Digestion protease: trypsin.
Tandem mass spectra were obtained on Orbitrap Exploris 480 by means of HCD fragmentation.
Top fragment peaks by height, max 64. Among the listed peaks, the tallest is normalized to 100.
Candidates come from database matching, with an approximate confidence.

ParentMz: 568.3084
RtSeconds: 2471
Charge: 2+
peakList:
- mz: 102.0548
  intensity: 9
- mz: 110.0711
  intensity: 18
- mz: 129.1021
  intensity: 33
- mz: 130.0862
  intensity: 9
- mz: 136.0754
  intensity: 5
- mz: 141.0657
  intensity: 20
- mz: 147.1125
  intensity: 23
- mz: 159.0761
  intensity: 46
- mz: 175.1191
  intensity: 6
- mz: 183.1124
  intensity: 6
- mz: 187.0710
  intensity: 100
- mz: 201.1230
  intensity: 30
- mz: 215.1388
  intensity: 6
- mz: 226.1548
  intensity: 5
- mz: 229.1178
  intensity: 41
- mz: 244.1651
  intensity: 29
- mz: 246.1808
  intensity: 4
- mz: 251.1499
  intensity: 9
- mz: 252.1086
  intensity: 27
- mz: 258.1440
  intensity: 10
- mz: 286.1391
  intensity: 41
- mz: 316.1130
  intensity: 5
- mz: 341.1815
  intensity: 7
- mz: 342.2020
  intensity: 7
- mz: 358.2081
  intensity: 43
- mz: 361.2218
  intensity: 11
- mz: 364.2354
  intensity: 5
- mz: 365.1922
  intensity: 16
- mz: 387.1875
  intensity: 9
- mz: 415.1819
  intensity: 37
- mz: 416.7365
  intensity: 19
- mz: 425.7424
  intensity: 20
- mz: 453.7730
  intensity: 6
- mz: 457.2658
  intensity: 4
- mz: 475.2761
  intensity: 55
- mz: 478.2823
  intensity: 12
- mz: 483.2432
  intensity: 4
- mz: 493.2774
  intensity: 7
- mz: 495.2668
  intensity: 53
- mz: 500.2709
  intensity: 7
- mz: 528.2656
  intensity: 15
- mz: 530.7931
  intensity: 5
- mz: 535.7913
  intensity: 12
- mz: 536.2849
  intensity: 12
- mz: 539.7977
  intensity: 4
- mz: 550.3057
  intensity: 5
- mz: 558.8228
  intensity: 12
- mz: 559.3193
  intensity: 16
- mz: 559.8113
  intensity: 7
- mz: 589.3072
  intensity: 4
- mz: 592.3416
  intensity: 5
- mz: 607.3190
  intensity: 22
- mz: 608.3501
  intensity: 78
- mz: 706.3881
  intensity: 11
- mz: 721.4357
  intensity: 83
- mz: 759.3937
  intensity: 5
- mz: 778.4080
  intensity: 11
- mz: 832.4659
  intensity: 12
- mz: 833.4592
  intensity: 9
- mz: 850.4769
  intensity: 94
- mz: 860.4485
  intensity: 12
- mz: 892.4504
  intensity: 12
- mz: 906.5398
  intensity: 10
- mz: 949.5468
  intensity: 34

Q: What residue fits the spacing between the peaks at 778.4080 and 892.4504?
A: For a gap of 114.0424, the match is asparagine (N), with residue mass 114.0429.

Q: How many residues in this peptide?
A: Residue count: 10.

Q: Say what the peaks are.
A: {"y_1 +K": 147.1125, "y_2 +P": 244.1651, "y_3 +N": 358.2081, "y_4 +H": 495.2668, "y_5 +I": 608.3501, "y_6 +I": 721.4357, "y_6^2+": 361.2218, "y_7 +E": 850.4769, "y_7^2+": 425.7424, "y_8 +V": 949.5468, "y_8^2+": 475.2761, "y_9^2+ +E": 539.7977, "b_2 +GE": 187.0710, "b_3 +V": 286.1391, "b_4 +E": 415.1819, "b_5 +I": 528.2656, "b_7 +IH": 778.4080, "b_8 +N": 892.4504, "y_1-H2O": 129.1021, "y_1-NH3": 130.0862, "y_2-H2O": 226.1548, "y_3-NH3": 341.1815, "y_7-H2O": 832.4659, "y_7-H2O^2+": 416.7365, "y_9-H2O^2+": 530.7931, "a_2": 159.0761, "a_3": 258.1440, "a_4": 387.1875, "a_5": 500.2709, "internal EV-CO": 201.1230, "internal EV": 229.1178, "internal IH": 251.1499, "internal HN": 252.1086, "internal VEI": 342.2020, "internal IIH": 364.2354, "internal IHN": 365.1922, "internal EIIH": 493.2774, "imm. E": 102.0548, "imm. H": 110.0711}

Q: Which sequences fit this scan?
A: GEVEIIHNPK
How sure: secure

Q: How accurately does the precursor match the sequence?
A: Calculated m/z 568.3089 implies an error of -0.9 ppm.